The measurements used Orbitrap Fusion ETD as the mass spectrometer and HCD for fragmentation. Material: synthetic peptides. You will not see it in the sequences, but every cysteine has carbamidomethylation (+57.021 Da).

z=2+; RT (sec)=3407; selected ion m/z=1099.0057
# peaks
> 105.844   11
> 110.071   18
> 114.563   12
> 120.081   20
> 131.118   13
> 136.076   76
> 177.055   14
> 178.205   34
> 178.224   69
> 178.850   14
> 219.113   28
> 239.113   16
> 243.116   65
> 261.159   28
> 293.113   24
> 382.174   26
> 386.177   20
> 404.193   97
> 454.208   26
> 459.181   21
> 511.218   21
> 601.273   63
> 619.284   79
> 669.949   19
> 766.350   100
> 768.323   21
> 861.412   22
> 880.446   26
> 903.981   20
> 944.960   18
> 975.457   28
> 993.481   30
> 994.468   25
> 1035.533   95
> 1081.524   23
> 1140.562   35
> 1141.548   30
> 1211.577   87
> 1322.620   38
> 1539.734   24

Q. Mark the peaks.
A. y3 (404.193) | y5 (619.284) | y6 (766.350) | y8 (993.481) | y9 (1140.562) | y10 (1211.577) | y13 (1539.734) | b2 (219.113) | b3 (382.174) | b4 (511.218) | y3-H2O (386.177) | y5-H2O (601.273) | y7-H2O (861.412) | y8-H2O (975.457) | y11-NH3 (1322.620) | internal-HT (239.113) | internal-IF (261.159) | internal-YE (293.113) | internal-SQHT (454.208) | immonium H (110.071) | immonium F (120.081) | immonium Y (136.076) | y8 M+1 (994.468) | y9 M+1 (1141.548)

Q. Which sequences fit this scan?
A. AFYEM[Oxidation]SLQAFNIFSQHTF (confident)

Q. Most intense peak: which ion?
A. m/z: 766.350 | Ion: y6 | Description: the last 6 residues (FSQHTF), charge 1+